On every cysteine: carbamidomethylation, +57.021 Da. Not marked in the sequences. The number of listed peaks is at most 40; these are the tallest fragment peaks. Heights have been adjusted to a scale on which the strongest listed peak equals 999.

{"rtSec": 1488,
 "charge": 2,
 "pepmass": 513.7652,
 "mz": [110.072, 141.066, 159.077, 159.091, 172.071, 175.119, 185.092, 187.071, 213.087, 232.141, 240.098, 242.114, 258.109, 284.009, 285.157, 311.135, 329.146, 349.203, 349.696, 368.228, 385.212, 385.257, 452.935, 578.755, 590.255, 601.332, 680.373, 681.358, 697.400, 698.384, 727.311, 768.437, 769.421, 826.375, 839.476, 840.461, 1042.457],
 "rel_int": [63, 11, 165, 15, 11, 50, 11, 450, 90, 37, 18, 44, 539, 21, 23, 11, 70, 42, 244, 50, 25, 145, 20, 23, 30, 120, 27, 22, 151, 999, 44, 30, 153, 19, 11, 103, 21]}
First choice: DAAAPSQ(deam)PLR
Match confidence: near certain, 99%
Next best: none in contention
PTMs: deamidation on Q7
Mass error: +1.6 ppm
Intensity explained: 82%
Residues the ladder does not order: D1-A2, S6-Q7, P8-L9
Assigned peaks: y(1) 175.119, y(3) 385.257, y(5) 601.332, y(6) 698.384, y(6)²⁺ 349.696, y(7) 769.421, y(7)²⁺ 385.212, y(8) 840.461, b(2) 187.071, b(3) 258.109, b(4) 329.146, y(3)-NH3 368.228, y(6)-H2O 680.373, y(6)-NH3 681.358, b(3)-H2O 240.098, b(4)-H2O 311.135, a(2) 159.077, PS internal 185.092

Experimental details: Biological source: Homo sapiens. Protease: trypsin. Fragmentation was carried out by HCD.